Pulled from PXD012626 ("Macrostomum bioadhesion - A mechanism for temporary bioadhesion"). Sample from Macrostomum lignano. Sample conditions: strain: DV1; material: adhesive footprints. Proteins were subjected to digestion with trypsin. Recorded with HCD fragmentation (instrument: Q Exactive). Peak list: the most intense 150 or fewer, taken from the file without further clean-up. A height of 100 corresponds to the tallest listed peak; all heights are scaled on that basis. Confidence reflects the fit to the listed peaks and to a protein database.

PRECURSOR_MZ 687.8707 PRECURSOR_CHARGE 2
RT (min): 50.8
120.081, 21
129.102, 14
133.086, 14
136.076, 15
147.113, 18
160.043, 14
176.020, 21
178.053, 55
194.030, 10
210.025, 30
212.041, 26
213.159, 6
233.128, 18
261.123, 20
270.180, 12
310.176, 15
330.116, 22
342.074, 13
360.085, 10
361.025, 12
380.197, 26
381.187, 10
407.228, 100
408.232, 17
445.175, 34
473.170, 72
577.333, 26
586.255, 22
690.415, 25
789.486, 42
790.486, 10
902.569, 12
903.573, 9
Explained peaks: y3 407.228, b4 473.170, y7 789.486, a4 445.175, y5 577.333, y6 690.415, b5 586.255, internal PY 261.123, y1 147.113, internal PY-CO 233.128, y3 isotope 408.232, y2 310.176, imm Y 136.076, y1-H2O 129.102, b3-H2O 342.074, internal VLG 270.180, y8 902.569, b3 360.085, y7 isotope 790.486, y8 isotope 903.573, internal IV 213.159
Likeliest peptide: C[Pyro-carbamidomethyl]TDLIVLGLPYK
Estimated confidence: more likely than not, 70%
Neutral mass: 1373.727 Da